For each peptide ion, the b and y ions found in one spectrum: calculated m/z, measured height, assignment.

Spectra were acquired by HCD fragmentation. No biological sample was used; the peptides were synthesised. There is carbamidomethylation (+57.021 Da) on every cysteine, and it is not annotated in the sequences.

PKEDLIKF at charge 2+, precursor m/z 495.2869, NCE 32
mz 166.086 intensity 76 <y(1)>
mz 226.155 intensity 41 <b(2)>
mz 294.181 intensity 99 <y(2)>
mz 355.198 intensity 20 <b(3)>
mz 407.265 intensity 16 <y(3)>
mz 412.747 intensity 18 <b(7)++>
mz 446.761 intensity 18 <y(7)++>
mz 470.225 intensity 32 <b(4)>
mz 583.309 intensity 68 <b(5)>
mz 696.393 intensity 100 <b(6)>
mz 764.419 intensity 53 <y(6)>
mz 892.514 intensity 42 <y(7)>

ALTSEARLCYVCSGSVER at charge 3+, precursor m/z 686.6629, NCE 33
mz 175.119 intensity 23 <y(1)>
mz 185.128 intensity 22 <b(2)>
mz 286.176 intensity 4 <b(3)>
mz 304.162 intensity 2 <y(2)>
mz 373.208 intensity 15 <b(4)>
mz 397.677 intensity 3 <y(7)++>
mz 403.230 intensity 3 <y(3)>
mz 490.262 intensity 3 <y(4)>
mz 547.283 intensity 13 <y(5)>
mz 634.315 intensity 24 <y(6)>
mz 729.389 intensity 4 <b(7)>
mz 743.350 intensity 6 <y(12)++>
mz 778.869 intensity 29 <y(13)++>
mz 794.346 intensity 46 <y(7)>
mz 843.390 intensity 16 <y(14)++>
mz 877.914 intensity 4 <b(16)++>
mz 886.906 intensity 42 <y(15)++>
mz 893.415 intensity 10 <y(8)>
mz 937.430 intensity 100 <y(16)++>
mz 942.435 intensity 10 <b(17)++>
mz 993.972 intensity 3 <y(17)++>
mz 1002.504 intensity 4 <b(9)>
mz 1056.478 intensity 8 <y(9)>
mz 1165.567 intensity 4 <b(10)>
mz 1216.509 intensity 5 <y(10)>
mz 1329.593 intensity 3 <y(11)>

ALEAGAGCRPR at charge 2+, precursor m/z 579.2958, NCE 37
mz 175.119 intensity 20 <y(1)>
mz 185.128 intensity 100 <b(2)>
mz 272.172 intensity 39 <y(2)>
mz 314.171 intensity 33 <b(3)>
mz 323.166 intensity 4 <y(5)++>
mz 358.685 intensity 8 <y(6)++>
mz 385.208 intensity 3 <b(4)>
mz 387.195 intensity 14 <y(7)++>
mz 422.714 intensity 92 <y(8)++>
mz 428.273 intensity 6 <y(3)>
mz 442.230 intensity 4 <b(5)>
mz 487.235 intensity 50 <y(9)++>
mz 543.777 intensity 24 <y(10)++>
mz 570.288 intensity 14 <b(7)>
mz 645.325 intensity 10 <y(5)>
mz 716.362 intensity 6 <y(6)>
mz 773.384 intensity 29 <y(7)>
mz 844.421 intensity 27 <y(8)>
mz 886.420 intensity 14 <b(9)>
mz 973.463 intensity 21 <y(9)>
mz 983.473 intensity 6 <b(10)>